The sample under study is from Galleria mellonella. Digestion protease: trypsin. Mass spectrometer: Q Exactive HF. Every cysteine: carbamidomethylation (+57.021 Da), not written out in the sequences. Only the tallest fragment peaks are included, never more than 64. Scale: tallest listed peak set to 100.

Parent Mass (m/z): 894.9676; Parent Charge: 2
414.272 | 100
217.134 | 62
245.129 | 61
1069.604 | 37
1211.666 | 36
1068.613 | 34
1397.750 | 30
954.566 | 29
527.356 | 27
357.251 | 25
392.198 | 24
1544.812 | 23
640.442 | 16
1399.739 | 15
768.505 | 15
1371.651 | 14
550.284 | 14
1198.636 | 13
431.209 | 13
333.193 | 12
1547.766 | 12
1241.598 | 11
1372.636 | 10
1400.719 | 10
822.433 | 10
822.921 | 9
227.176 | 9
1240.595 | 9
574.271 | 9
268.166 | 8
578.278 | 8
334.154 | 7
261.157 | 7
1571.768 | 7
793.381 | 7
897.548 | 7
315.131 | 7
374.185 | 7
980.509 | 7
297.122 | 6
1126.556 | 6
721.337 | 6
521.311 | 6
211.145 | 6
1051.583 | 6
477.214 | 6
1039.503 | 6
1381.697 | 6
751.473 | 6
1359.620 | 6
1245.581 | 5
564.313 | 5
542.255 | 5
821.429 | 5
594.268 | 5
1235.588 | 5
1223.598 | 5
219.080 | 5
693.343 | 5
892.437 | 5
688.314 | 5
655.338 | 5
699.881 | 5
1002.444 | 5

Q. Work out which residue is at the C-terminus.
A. Lysine, symbol K.

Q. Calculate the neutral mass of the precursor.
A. 1787.921 Da [(m/z − 1.00728) × 2].

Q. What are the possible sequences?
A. FPFWE(me)NGEQLIGPLK (highly likely, 90%)

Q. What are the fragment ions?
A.
| m/z | ion |
|---|---|
| 211.145 | internal-PL |
| 217.134 | a2 |
| 227.176 | internal-LI |
| 245.129 | b2 |
| 268.166 | internal-IGP |
| 297.122 | internal-E(me)NG-H2O |
| 315.131 | internal-E(me)NG |
| 334.154 | internal-FW |
| 357.251 | y3 |
| 374.185 | b3-H2O |
| 392.198 | b3 |
| 414.272 | y4 |
| 431.209 | internal-PFW |
| 477.214 | internal-FWE(me) |
| 527.356 | y5 |
| 550.284 | a4 |
| 574.271 | internal-PFWE(me) |
| 578.278 | b4 |
| 640.442 | y6 |
| 688.314 | internal-PFWE(me)N |
| 693.343 | a5 |
| 721.337 | b5 |
| 751.473 | y7-NH3 |
| 768.505 | y7 |
| 897.548 | y8 |
| 954.566 | y9 |
| 1051.583 | y10-NH3 |
| 1068.613 | y10 |
| 1211.666 | y11 |
| 1397.750 | y12 |
| 1544.812 | y13 |